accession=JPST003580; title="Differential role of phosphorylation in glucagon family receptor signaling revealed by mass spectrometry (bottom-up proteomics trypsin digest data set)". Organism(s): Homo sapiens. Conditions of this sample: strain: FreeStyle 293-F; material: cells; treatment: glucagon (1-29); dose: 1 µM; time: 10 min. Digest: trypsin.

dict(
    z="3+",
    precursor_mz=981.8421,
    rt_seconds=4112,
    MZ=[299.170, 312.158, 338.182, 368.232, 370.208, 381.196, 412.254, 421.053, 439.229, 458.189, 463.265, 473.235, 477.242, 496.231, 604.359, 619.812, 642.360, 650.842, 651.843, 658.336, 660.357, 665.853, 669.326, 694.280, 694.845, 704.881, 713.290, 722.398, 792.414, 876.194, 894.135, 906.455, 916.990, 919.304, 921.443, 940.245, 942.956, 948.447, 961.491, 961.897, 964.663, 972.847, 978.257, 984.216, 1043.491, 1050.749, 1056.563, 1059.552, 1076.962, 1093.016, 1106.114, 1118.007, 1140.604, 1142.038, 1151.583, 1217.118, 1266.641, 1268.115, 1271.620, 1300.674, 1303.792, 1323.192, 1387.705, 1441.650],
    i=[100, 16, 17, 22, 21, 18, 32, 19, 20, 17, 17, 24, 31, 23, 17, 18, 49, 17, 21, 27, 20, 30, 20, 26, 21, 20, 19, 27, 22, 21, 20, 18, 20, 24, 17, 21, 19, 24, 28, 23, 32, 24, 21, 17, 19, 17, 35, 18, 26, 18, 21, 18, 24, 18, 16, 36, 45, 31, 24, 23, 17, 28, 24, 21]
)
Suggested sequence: (cam)-IQLTFEATLQQLEAPYNSDTVLVHR (prob. 35%)
Precursor neutral mass: 2942.504 Da
Fragment assignments:
ion	m/z
b2	299.170
int(LQQ)	370.208
b3	412.254
b5-H2O	642.360
y11^2	650.842
b8	961.491
b9-H2O	1056.563
y22^2	1266.641
y11	1300.674
y23^2	1323.192